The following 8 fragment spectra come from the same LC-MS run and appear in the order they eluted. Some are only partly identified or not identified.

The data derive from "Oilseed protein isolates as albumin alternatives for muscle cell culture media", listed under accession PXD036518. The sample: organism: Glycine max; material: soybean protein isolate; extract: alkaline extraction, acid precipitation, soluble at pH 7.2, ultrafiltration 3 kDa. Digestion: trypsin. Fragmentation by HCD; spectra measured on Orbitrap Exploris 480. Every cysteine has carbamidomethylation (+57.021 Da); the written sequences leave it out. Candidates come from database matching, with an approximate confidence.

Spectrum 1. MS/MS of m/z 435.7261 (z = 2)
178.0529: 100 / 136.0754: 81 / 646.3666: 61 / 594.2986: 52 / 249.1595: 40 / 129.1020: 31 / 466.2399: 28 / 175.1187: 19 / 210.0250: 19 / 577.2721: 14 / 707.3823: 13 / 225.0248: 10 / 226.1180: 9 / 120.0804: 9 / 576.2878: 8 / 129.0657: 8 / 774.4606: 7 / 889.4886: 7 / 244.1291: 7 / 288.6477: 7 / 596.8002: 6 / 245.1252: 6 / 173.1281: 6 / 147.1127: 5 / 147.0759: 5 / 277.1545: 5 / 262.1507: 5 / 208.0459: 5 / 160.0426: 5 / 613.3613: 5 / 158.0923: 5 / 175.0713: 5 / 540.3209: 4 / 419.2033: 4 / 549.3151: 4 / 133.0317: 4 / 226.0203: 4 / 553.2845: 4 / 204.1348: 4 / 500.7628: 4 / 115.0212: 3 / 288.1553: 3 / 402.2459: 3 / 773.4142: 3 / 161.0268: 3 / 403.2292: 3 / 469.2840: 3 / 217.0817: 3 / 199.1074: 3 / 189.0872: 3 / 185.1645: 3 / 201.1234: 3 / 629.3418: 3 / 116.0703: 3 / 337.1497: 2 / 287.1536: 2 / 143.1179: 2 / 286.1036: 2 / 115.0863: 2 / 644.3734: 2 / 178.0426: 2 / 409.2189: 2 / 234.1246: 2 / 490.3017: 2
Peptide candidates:
#1 YLQGFSR (prob. 0.99)
PTMs: none; Precursor error: -2.2 ppm; Matched intensity: 43%; Peptide ends: one end was not made by the enzyme
Fragment ions: 120.0804 is imm F | 136.0754 is imm Y | 158.0923 is y(1)-NH3 | 175.1187 is y(1) | 245.1252 is y(2)-NH3 | 249.1595 is a(2) | 262.1507 is y(2) | 277.1545 is b(2) | 288.6477 is y(5)-H2O 2+ | 409.2189 is y(3) | 466.2399 is y(4) | 576.2878 is y(5)-H2O | 577.2721 is y(5)-NH3 | 594.2986 is y(5) | 707.3823 is y(6)

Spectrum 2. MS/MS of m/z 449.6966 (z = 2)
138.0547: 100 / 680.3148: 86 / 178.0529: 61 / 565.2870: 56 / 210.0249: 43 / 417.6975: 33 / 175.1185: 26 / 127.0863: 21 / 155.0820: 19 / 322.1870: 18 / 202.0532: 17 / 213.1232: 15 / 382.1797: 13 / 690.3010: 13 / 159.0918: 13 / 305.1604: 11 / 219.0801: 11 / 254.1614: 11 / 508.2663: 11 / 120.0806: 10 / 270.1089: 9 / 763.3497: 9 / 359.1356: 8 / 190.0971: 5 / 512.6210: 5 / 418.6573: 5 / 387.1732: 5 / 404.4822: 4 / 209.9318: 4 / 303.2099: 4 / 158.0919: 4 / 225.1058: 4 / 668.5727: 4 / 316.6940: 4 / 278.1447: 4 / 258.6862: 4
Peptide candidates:
#1 AM[+15.9949]DGWFR (prob. 0.99)
PTMs: oxidation on M2; Precursor error: -1.9 ppm; Matched intensity: 48%; Peptide ends: one end was not made by the enzyme
Fragment ions: 120.0806 is imm F | 155.0820 is b(2)-CH4SO | 158.0919 is y(1)-NH3 | 159.0918 is imm W | 175.1185 is y(1) | 219.0801 is b(2) | 270.1089 is b(3)-CH4SO | 305.1604 is y(2)-NH3 | 322.1870 is y(2) | 359.1356 is internal DGW | 417.6975 is prec-CH4SO 2+ | 508.2663 is y(3) | 565.2870 is y(4) | 680.3148 is y(5) | 763.3497 is y(6)-CH4SO

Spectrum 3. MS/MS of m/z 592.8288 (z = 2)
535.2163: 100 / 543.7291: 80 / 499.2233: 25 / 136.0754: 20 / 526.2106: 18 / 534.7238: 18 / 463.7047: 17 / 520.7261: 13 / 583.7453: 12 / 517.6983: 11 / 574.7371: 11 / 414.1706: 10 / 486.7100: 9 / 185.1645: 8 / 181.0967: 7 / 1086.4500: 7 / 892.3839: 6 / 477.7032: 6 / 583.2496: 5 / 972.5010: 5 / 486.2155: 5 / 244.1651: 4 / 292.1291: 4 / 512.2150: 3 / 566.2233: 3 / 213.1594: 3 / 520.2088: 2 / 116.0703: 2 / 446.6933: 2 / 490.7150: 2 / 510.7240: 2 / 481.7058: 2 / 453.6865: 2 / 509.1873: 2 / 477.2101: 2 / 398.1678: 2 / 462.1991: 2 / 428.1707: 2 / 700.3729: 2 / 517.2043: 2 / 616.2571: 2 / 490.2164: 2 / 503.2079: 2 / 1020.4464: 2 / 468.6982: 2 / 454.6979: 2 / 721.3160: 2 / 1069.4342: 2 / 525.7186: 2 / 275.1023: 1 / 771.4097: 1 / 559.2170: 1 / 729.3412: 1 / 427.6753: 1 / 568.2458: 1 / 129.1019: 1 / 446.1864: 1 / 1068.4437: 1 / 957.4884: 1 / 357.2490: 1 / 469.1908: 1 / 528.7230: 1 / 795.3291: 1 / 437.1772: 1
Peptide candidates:
#1 LVTDADNVIPK (prob. 0.40)
#2 other (prob. 0.60)
Fragment ions: 129.1019 is y(1)-H2O | 185.1645 is a(2) | 213.1594 is b(2) | 244.1651 is y(2) | 357.2490 is y(3) | 729.3412 is b(7) | 972.5010 is y(9)

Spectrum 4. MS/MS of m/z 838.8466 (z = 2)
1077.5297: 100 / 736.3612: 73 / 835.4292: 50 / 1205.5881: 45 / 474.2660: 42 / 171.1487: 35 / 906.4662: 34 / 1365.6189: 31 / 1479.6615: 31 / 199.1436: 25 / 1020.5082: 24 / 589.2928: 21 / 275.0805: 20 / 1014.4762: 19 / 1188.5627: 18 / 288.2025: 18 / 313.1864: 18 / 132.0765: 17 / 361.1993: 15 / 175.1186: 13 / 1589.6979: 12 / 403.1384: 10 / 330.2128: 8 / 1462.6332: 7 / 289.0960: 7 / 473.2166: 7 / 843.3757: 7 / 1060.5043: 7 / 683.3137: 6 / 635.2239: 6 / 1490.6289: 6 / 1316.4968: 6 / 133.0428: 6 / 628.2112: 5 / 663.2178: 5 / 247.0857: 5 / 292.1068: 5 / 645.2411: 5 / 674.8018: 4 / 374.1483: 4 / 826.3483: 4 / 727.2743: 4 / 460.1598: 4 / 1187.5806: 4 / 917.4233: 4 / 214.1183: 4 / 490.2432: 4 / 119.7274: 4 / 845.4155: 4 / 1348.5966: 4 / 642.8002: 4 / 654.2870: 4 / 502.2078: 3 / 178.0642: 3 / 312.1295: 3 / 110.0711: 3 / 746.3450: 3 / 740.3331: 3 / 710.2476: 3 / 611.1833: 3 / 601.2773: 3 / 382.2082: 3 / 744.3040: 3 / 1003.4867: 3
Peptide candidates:
#1 YSCDHPPASWDWR (prob. 0.45)
#2 other (prob. 0.55)
Fragment ions: 110.0711 is imm H | 133.0428 is imm C(cam) | 175.1186 is y(1) | 361.1993 is y(2) | 635.2239 is a(5) | 663.2178 is b(5) | 917.4233 is y(7) | 1014.4762 is y(8) | 1316.4968 is b(11)

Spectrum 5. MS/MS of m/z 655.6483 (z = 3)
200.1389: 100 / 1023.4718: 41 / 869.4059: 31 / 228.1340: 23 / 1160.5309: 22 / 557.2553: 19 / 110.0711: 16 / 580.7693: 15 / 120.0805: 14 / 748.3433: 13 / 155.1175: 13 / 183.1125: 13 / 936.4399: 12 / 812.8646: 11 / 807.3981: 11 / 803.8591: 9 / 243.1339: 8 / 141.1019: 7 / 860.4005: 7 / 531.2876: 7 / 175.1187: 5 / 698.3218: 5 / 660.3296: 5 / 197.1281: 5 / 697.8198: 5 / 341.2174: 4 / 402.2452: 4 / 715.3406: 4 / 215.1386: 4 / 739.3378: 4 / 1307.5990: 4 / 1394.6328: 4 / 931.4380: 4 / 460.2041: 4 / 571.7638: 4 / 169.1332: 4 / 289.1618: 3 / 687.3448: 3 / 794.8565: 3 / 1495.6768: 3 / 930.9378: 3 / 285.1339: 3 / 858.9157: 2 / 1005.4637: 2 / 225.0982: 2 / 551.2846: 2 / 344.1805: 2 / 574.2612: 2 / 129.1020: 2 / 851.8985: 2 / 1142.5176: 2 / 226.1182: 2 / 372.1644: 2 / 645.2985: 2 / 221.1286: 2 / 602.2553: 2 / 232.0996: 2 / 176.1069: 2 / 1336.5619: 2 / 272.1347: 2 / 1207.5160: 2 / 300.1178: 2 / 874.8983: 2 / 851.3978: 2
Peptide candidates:
#1 NILETSFHSEFEEINR (prob. 0.99)
PTMs: none; Precursor error: -2.3 ppm; Matched intensity: 79%; Peptide ends: one end was not made by the enzyme
Fragment ions: 110.0711 is imm H | 120.0805 is imm F | 175.1187 is y(1) | 200.1389 is a(2) | 215.1386 is internal LE-CO | 225.0982 is internal HS | 228.1340 is b(2) | 243.1339 is internal LE | 272.1347 is y(2)-NH3 | 285.1339 is internal FH | 289.1618 is y(2) | 341.2174 is b(3) | 344.1805 is internal LET | 372.1644 is internal SFH | 402.2452 is y(3) | 531.2876 is y(4) | 571.7638 is y(9)-H2O 2+ | 580.7693 is y(9) 2+ | 645.2985 is y(10)-H2O 2+ | 660.3296 is y(5) | 697.8198 is y(11) 2+ | 698.3218 is y(11) 2+ isotope | 739.3378 is y(12)-H2O 2+ | 748.3433 is y(12) 2+ | 803.8591 is y(13)-H2O 2+ | 807.3981 is y(6) | 812.8646 is y(13) 2+ | 860.4005 is y(14)-H2O 2+ | 869.4059 is y(14) 2+ | 936.4399 is y(7) | 1005.4637 is y(8)-H2O | 1023.4718 is y(8) | 1142.5176 is y(9)-H2O | 1160.5309 is y(9) | 1307.5990 is y(10) | 1394.6328 is y(11) | 1495.6768 is y(12)

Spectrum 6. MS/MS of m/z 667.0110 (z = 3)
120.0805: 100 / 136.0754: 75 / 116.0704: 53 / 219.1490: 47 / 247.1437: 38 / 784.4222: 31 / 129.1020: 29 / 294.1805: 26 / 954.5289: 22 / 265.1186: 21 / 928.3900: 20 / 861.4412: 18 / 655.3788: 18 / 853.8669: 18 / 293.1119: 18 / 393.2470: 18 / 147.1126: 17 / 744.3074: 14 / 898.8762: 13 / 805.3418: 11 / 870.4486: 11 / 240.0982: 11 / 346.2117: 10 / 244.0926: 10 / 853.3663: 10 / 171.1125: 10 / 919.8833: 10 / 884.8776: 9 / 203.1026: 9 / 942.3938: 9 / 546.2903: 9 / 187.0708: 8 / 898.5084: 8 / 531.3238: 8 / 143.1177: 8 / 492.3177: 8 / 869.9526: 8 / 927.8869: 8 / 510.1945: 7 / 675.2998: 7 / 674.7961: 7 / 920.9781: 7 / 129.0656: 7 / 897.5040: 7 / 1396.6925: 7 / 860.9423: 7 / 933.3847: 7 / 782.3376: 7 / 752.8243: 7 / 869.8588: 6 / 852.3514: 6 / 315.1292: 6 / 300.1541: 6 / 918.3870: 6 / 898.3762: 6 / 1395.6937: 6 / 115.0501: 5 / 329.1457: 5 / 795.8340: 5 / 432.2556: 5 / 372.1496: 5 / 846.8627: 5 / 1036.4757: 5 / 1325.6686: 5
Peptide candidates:
#1 FVVAEQGGEQGLEYVVFK (prob. 0.99)
PTMs: none; Precursor error: +0.7 ppm; Matched intensity: 60%; Peptide ends: one end was not made by the enzyme
Fragment ions: 115.0501 is internal GG | 120.0805 is imm F | 129.1020 is y(1)-H2O | 136.0754 is imm Y | 143.1177 is internal VA-CO | 147.1126 is y(1) | 171.1125 is internal VA | 187.0708 is internal GE | 219.1490 is a(2) | 244.0926 is internal GGE | 247.1437 is b(2) | 265.1186 is internal EY-CO | 293.1119 is internal EY | 294.1805 is y(2) | 300.1541 is internal VAE | 315.1292 is internal EQG | 329.1457 is internal AEQ | 346.2117 is b(3) | 372.1496 is internal EQGG | 393.2470 is y(3) | 492.3177 is y(4) | 546.2903 is b(5) | 655.3788 is y(5) | 784.4222 is y(6) | 897.5040 is y(7) | 954.5289 is y(8) | 1325.6686 is y(12)

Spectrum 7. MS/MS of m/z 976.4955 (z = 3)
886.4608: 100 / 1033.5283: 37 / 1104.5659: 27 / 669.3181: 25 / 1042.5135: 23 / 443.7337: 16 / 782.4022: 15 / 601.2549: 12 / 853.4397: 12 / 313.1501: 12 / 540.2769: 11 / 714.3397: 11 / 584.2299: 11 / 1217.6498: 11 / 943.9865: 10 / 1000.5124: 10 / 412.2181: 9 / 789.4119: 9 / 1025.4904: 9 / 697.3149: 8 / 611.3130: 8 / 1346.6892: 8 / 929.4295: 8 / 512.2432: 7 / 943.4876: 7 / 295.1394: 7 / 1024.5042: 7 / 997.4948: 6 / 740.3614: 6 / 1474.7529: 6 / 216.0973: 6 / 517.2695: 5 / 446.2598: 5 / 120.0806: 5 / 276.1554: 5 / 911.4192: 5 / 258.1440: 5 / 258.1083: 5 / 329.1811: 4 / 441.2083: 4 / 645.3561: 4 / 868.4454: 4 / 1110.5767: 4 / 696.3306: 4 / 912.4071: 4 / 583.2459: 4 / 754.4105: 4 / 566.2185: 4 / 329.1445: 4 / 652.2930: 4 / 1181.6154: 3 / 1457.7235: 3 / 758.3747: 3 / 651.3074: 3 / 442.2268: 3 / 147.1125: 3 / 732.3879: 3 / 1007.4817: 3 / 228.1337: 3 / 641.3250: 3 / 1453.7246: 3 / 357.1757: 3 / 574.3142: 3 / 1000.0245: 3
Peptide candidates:
#1 GSQDNVISQIPSQVQELAFPGSAQAVEK (prob. 0.99)
PTMs: none; Precursor error: -0.9 ppm; Matched intensity: 85%; Peptide ends: one end was not made by the enzyme
Fragment ions: 120.0806 is imm F | 147.1125 is y(1) | 216.0973 is internal SQ | 228.1337 is internal QV | 258.1083 is internal QE | 258.1440 is y(2)-H2O | 276.1554 is y(2) | 295.1394 is internal PSQ-H2O | 313.1501 is internal PSQ | 329.1445 is internal DNV | 329.1811 is internal ISQ | 357.1757 is internal VQE | 412.2181 is internal PSQV | 441.2083 is internal PGSAQ | 442.2268 is internal DNVI | 443.7337 is y(9) 2+ | 446.2598 is y(4) | 512.2432 is internal PGSAQA | 517.2695 is y(10) 2+ | 540.2769 is internal PSQVQ | 574.3142 is y(5) | 583.2459 is b(6)-H2O | 584.2299 is b(6)-NH3 | 601.2549 is b(6) | 645.3561 is y(6) | 669.3181 is internal PSQVQE | 696.3306 is b(7)-H2O | 697.3149 is b(7)-NH3 | 714.3397 is b(7) | 732.3879 is y(7) | 789.4119 is y(8) | 868.4454 is y(9)-H2O | 886.4608 is y(9) | 911.4192 is b(9)-H2O | 912.4071 is b(9)-NH3 | 929.4295 is b(9) | 943.4876 is y(18) 2+ | 943.9865 is y(18) 2+ isotope | 1000.0245 is y(19) 2+ | 1024.5042 is b(10)-H2O | 1025.4904 is b(10)-NH3 | 1033.5283 is y(10) | 1042.5135 is b(10) | 1104.5659 is y(11) | 1217.6498 is y(12) | 1346.6892 is y(13) | 1453.7246 is b(14) | 1457.7235 is y(14)-NH3 | 1474.7529 is y(14)

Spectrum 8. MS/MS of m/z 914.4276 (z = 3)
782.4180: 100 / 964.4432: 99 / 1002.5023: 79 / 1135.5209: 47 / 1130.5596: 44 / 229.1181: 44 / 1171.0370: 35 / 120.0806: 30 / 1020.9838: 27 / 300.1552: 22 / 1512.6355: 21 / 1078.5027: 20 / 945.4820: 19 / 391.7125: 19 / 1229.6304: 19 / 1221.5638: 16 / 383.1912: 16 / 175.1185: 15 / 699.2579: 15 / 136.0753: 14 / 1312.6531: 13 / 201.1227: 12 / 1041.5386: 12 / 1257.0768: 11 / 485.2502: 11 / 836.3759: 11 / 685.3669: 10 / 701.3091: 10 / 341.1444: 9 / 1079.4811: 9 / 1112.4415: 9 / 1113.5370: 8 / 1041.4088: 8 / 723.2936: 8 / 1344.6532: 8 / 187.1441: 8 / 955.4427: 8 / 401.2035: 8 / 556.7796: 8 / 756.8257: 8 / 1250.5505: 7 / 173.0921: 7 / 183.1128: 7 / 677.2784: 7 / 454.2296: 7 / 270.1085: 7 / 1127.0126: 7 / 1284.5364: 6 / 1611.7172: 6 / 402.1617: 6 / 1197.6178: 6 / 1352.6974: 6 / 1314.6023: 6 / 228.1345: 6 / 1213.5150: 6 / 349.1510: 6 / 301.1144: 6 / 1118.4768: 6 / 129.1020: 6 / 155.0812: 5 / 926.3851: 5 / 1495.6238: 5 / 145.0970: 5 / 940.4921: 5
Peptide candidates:
#1 LDATANDIPSETFDVQGYPTVYFR, carrying a sodium ion in place of a proton (+21.982 Da) at an undetermined site (prob. 0.90)
Fragment ions: 120.0806 is imm F | 136.0753 is imm Y | 145.0970 is internal AT-CO | 155.0812 is internal AT-H2O | 173.0921 is internal AT | 175.1185 is y(1) | 201.1227 is a(2) | 228.1345 is internal VQ | 229.1181 is b(2) | 300.1552 is b(3) | 301.1144 is internal AND | 349.1510 is internal QGY | 383.1912 is b(4)-H2O | 391.7125 is y(6) 2+ | 401.2035 is b(4) | 402.1617 is internal TAND | 454.2296 is b(5)-H2O | 485.2502 is y(3) | 556.7796 is y(9)-H2O 2+ | 685.3669 is y(5) | 699.2579 is internal PSE[+21.9819]TFD | 701.3091 is b(7) | 782.4180 is y(6) | 945.4820 is y(7) | 955.4427 is y(16)-H2O 2+ | 964.4432 is y(16) 2+ | 1002.5023 is y(8) | 1020.9838 is y(17) 2+ | 1078.5027 is y(18) 2+ | 1113.5370 is y(9)-NH3 | 1127.0126 is y(19)-NH3 2+ | 1130.5596 is y(9) | 1135.5209 is y(19) 2+ | 1171.0370 is y(20) 2+ | 1221.5638 is y(21) 2+ | 1229.6304 is y(10) | 1250.5505 is b(12) | 1257.0768 is y(22) 2+ | 1314.6023 is y(23) 2+ | 1344.6532 is y(11) | 1495.6238 is b(14)-NH3 | 1512.6355 is b(14) | 1611.7172 is b(15)